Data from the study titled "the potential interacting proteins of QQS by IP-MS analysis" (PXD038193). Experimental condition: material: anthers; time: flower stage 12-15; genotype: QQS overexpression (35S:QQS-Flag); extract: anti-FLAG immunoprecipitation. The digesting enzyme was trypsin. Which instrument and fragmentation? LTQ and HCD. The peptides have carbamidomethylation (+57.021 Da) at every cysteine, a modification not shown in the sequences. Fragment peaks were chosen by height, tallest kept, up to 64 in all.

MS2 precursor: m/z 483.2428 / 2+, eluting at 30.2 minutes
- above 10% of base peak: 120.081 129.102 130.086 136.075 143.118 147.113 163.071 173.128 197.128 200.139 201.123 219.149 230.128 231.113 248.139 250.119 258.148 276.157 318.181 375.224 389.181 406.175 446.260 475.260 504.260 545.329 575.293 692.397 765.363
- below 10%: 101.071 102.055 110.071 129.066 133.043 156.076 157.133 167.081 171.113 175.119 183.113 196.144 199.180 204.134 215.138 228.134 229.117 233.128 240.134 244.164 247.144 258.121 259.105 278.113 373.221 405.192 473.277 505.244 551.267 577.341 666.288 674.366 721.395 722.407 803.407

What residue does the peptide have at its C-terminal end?
It is lysine (K).

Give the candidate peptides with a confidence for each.
SIVDLCMK (prob. 98%)

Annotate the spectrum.
129.10 y1-H2O, 130.09 y1-NH3, 133.04 Imm-C(cam), 147.11 y1, 173.13 a2, 183.11 b2-H2O, 201.12 b2, 551.27 y4, 666.29 y5, 765.36 y6

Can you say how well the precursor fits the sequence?
A theoretical m/z of 483.2434 puts the error at -1.2 ppm.

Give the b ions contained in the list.
b2.

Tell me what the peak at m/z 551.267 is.
m/z 551.267 is assigned as y4, that is, the last 4 residues (LCMK), charge 1+.

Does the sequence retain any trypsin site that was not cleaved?
The peptide contains none.